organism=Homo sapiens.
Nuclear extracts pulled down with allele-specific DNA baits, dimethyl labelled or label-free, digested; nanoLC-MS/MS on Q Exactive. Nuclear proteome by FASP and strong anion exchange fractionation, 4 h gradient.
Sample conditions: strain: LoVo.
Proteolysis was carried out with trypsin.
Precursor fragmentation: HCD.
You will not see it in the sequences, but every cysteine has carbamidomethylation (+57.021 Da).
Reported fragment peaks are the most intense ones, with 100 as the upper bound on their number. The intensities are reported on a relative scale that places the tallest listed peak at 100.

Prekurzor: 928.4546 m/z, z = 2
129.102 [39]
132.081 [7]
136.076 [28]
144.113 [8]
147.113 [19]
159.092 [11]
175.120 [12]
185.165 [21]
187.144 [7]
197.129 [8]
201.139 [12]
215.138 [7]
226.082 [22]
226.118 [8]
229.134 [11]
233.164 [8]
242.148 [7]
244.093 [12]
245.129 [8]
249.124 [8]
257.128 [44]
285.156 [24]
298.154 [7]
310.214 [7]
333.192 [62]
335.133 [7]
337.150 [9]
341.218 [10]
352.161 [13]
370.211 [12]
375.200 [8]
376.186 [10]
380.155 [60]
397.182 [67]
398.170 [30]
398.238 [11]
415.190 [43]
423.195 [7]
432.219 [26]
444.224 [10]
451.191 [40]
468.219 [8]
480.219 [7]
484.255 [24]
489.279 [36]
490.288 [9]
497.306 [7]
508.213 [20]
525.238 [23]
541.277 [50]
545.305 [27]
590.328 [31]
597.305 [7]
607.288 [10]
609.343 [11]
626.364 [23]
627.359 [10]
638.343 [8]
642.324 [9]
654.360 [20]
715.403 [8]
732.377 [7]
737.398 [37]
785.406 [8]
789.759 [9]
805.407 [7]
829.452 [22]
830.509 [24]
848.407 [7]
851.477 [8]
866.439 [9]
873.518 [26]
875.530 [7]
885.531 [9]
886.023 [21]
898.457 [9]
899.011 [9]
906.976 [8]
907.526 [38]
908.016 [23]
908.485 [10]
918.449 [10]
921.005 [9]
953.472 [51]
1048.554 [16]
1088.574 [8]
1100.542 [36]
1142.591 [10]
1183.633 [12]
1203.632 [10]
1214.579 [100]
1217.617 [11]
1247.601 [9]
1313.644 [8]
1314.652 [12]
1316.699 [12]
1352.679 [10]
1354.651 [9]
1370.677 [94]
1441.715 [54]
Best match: (+43.01)-ENKAGVNFSEFTGVWK 80%; else ENK(+43.01)AGVNFSEFTGVWK 15%
Protein's organism: Homo sapiens
Observed mass: 1854.895 Da
Labelled peaks under the best match: 147.113 -> y1, 333.192 -> y2, 489.279 -> y4, 590.328 -> y5, 737.398 -> y6, 866.439 -> y7, 953.472 -> y8, 1100.542 -> y9, 1214.579 -> y10, 1313.644 -> y11, 1370.677 -> y12, 1441.715 -> y13, 785.406 -> y14^2+, 415.190 -> b3, 642.324 -> b6, 129.102 -> y1-18, 1352.679 -> y12-18, 397.182 -> b3-18, 398.170 -> b3-17, 468.219 -> b4-18, 525.238 -> b5-18, 444.224 -> int TGVW, 159.092 -> W immonium, 1314.652 -> y11 M+1